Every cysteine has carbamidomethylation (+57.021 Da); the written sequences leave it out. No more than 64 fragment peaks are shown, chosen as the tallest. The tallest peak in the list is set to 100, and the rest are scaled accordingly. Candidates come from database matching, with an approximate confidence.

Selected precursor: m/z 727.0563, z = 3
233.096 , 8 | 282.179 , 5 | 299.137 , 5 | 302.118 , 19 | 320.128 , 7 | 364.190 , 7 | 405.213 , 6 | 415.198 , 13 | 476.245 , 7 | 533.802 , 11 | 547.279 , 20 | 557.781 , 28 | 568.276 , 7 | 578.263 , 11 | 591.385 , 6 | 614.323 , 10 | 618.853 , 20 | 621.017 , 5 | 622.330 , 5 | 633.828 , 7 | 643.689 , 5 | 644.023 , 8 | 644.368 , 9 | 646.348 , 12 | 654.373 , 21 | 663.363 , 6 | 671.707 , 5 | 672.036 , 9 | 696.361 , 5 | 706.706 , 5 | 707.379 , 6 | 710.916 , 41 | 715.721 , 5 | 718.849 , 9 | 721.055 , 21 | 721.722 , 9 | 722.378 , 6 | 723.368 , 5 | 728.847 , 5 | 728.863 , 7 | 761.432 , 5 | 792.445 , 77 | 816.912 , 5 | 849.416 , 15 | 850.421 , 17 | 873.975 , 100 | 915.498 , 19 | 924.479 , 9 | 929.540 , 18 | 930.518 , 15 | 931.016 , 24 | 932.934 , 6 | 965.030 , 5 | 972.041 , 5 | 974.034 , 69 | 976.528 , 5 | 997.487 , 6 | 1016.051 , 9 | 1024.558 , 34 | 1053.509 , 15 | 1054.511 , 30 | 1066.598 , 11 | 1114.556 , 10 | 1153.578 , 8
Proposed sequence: MTSLYYLAGLHGLLVAGTGNK (possible) / MTSLYYLAGIHGLLVAGTGNK (possible)
I/L variants: identical fragment masses.
Observed mass: 2178.147 Da
Peak annotations, assuming the first:
233.096 , 8 "b2" | 282.179 , 5 "?" | 299.137 , 5 "?" | 302.118 , 19 "b3-H2O" | 320.128 , 7 "b3" | 364.190 , 7 "?" | 405.213 , 6 "YLAG internal" | 415.198 , 13 "b4-H2O" | 476.245 , 7 "y5" | 533.802 , 11 "y11^2+" | 547.279 , 20 "y6" | 557.781 , 28 "?" | 568.276 , 7 "?" | 578.263 , 11 "b5-H2O" | 591.385 , 6 "?" | 614.323 , 10 "?" | 618.853 , 20 "y13^2+" | 621.017 , 5 "?" | 622.330 , 5 "?" | 633.828 , 7 "?" | 643.689 , 5 "?" | 644.023 , 8 "?" | 644.368 , 9 "?" | 646.348 , 12 "y7" | 654.373 , 21 "y14^2+" | 663.363 , 6 "?" | 671.707 , 5 "?" | 672.036 , 9 "?" | 696.361 , 5 "?" | 706.706 , 5 "?" | 707.379 , 6 "?" | 710.916 , 41 "y15^2+" | 715.721 , 5 "?" | 718.849 , 9 "?" | 721.055 , 21 "prec-H2O^3+" | 721.722 , 9 "?" | 722.378 , 6 "?" | 723.368 , 5 "?" | 728.847 , 5 "?" | 728.863 , 7 "?" | 761.432 , 5 "?" | 792.445 , 77 "y16^2+" | 816.912 , 5 "?" | 849.416 , 15 "?" | 850.421 , 17 "?" | 873.975 , 100 "y17^2+" | 915.498 , 19 "?" | 924.479 , 9 "?" | 929.540 , 18 "y10" | 930.518 , 15 "y18^2+" | 931.016 , 24 "y18^2+ M+1" | 932.934 , 6 "?" | 965.030 , 5 "y19-H2O^2+" | 972.041 , 5 "?" | 974.034 , 69 "y19^2+" | 976.528 , 5 "?" | 997.487 , 6 "?" | 1016.051 , 9 "y20-NH3^2+" | 1024.558 , 34 "y20^2+" | 1053.509 , 15 "?" | 1054.511 , 30 "?" | 1066.598 , 11 "y11" | 1114.556 , 10 "?" | 1153.578 , 8 "?"

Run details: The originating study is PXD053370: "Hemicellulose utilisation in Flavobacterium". The sample derives from Flavobacterium sp. F52. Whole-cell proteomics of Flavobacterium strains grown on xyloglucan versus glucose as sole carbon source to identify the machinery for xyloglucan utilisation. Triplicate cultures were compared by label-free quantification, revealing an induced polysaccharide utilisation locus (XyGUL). Protease for the digest: trypsin. The instrument was Orbitrap Fusion.